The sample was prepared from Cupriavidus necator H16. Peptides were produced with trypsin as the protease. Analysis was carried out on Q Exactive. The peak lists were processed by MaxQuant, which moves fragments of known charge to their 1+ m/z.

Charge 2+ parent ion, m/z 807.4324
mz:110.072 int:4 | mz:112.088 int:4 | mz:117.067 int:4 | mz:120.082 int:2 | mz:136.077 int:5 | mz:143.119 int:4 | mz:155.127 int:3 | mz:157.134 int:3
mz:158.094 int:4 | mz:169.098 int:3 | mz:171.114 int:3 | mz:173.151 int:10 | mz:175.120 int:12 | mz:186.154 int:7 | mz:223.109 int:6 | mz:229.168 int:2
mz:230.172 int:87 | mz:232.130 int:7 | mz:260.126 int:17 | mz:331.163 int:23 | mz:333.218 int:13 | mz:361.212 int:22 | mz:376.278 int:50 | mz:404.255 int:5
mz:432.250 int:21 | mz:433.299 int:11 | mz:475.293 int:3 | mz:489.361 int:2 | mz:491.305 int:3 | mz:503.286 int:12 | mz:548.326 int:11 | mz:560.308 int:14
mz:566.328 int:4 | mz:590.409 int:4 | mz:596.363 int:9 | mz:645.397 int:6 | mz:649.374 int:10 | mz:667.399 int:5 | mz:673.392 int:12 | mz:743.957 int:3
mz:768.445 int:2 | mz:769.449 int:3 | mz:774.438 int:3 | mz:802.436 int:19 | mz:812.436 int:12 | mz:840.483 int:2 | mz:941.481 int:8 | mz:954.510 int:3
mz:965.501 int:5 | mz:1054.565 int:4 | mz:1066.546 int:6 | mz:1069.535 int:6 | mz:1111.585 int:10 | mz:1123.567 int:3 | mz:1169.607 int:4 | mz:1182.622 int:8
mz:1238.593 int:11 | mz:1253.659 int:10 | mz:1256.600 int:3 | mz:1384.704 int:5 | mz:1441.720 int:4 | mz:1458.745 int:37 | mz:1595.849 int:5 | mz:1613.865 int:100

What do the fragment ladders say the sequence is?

Precursor m/z = 807.4324, charge = 2+, neutral mass = 1612.850 Da.

The y-ion series, read from the C-terminus, with a start of 19.018 (water plus a proton):
y1 376.278: +357.260 = K(+229.16)
y2 491.305: +115.027 = D
y3 548.326: +57.021 = G
y4 649.374: +101.048 = T
y5 812.436: +163.062 = Y
y6 941.481: +129.045 = E
y7 1054.565: +113.084 = L/I
y8 1111.585: +57.020 = G
y9 1182.622: +71.037 = A
y10 1253.659: +71.037 = A
Interval from the last y ion to the full peptide (MH+): 360.20 = M with the terminal +229.16

b-ion ladder, read starting at the N-terminus, from a single proton (1.007):
b1 361.212: +360.205 = M with the terminal +229.16
b2 432.250: +71.038 = A
b3 503.286: +71.036 = A
b4 560.308: +57.022 = G
b5 673.392: +113.084 = L/I
b6 802.436: +129.044 = E
b7 965.501: +163.065 = Y
b8 1066.546: +101.045 = T
b9 1123.567: +57.021 = G
b10 1238.593: +115.026 = D
Gap from the last b ion to MH+ - H2O: 357.25 = K(+229.16)

We match the spectrum to [+229.1629]-MAAGLEYTGDK[+229.1629], calculated mass 1612.854 Da. The masses do not tell L from I, so that choice is not read from the ladders.

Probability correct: 99%
Assigned peaks: imm. Y (136.077); tag ion (230.172); a1 (333.218); b1 (361.212); y1 (376.278); a2 (404.255); b2 (432.250); a3 (475.293); y2 (491.305); b3 (503.286); y3 (548.326); b4 (560.308); a5 (645.397); y4 (649.374); b5 (673.392); a6 (774.438); b6 (802.436); y5 (812.436); y6 (941.481); b7 (965.501); y7 (1054.565); b8 (1066.546); y8 (1111.585); b9 (1123.567); y9 (1182.622); b10 (1238.593); y10 (1253.659); parent (1613.865)